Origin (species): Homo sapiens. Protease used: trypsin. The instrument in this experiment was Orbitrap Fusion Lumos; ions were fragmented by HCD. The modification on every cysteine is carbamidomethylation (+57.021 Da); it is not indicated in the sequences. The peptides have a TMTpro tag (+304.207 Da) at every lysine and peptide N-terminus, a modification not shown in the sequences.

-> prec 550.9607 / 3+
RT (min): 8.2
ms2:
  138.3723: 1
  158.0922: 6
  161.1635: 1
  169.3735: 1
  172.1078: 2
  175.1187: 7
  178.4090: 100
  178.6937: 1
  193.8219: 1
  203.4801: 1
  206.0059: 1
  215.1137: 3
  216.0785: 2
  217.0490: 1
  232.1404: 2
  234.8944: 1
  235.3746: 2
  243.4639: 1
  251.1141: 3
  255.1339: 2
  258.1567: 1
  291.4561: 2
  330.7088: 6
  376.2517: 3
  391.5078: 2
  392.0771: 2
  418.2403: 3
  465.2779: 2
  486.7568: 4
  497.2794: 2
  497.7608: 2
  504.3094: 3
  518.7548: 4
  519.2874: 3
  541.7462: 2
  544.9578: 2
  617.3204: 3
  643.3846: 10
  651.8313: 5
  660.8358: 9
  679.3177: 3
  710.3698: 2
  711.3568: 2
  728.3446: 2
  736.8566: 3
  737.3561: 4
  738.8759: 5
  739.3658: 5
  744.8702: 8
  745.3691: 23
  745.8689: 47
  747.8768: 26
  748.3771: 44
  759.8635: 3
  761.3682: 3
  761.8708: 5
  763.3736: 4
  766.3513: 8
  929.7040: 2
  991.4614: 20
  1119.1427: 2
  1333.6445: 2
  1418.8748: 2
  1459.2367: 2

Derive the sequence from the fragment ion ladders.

Precursor m/z 550.9607 at 3+ works out to 1649.860 Da neutral mass.

y ladder from the C-terminus, baseline water + proton = 19.018:
y1 175.1187: +156.1009 = R
y2 232.1404: +57.0217 = G
y4 418.2403: +186.0999 = possibly S + V
y5 519.2874: +101.0471 = T
y6 679.3177: +160.0303 = C(+57.02)
y7 766.3513: +87.0336 = S
y9 991.4614: +225.1101 = possibly P + Q
Subtract the last y ion from the whole peptide (MH+): 659.41 = unidentified residues

b series from the N-terminal end, starting value H+ (1.007):
b1 376.2517: +375.2444 = A with the terminal +304.21
b2 504.3094: +128.0577 = Q

Given the precursor mass, the b ion at 504.3094 and the y ion at 991.4614 break bonds that are 156.10 apart: R

Reading, N- to C-terminus: AQR<225.1101>SCT<186.0999>GR (unresolved stretches are given as masses).

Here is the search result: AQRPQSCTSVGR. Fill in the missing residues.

PQ weighs 225.111, for the gap of 225.1101.
SV weighs 186.100, for the gap of 186.0999.
Calculated mass 1649.859 Da; observed 1649.860 Da.

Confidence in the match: confident, 99%
Peak identities:
- y1-NH3+, 158.0922
- y1+, 175.1187
- y2-NH3+, 215.1137
- y2+, 232.1404
- b3++, 330.7088
- b1+, 376.2517
- y4+, 418.2403
- b2+, 504.3094
- y5+, 519.2874
- precursor-H2O+++, 544.9578
- b8++, 617.3204
- b3-NH3+, 643.3846
- b9-H2O++, 651.8313
- b9++, 660.8358
- y6+, 679.3177
- b10++, 710.3698
- b11++, 738.8759
- y7+, 766.3513
- y9+, 991.4614